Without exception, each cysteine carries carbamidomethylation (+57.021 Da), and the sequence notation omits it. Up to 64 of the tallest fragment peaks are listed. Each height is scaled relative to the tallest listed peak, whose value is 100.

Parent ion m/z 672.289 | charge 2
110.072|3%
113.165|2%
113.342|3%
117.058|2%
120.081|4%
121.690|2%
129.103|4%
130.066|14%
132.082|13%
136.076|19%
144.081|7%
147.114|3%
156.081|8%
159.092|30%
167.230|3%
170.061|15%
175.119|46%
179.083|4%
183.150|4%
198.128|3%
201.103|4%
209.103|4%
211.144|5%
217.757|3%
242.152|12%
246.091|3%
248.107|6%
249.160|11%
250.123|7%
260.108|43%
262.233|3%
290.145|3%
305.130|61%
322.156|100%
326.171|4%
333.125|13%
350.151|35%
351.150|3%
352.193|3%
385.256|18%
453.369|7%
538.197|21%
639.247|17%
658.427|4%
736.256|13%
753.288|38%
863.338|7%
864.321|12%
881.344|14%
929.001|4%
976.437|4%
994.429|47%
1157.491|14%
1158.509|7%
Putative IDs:
1. WYLQN[Deamidated]TSCDR	0.99
Matched intensity: 53% | Protein: Poly(A)-specific ribonuclease PNLDC1 (PNLDC1, Q8NA58) | Protein's organism: Homo sapiens | Measured neutral mass: 1342.563 Da | Residues the ladder does not order: N5-C8
What each peak is:
ion	m/z
imm Y	136.08
imm W	159.09
y1+	175.12
internal LQ	242.15
y2+	290.15
a2+	322.16
b2+	350.15
y6-NH3+	736.26
y6+	753.29
y7-H2O+	863.34
y7-NH3+	864.32
y7+	881.34
y8+	994.43
y9+	1157.49

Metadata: Origin (species): Homo sapiens. The enzyme used for digestion was trypsin. Fragmentation used: HCD.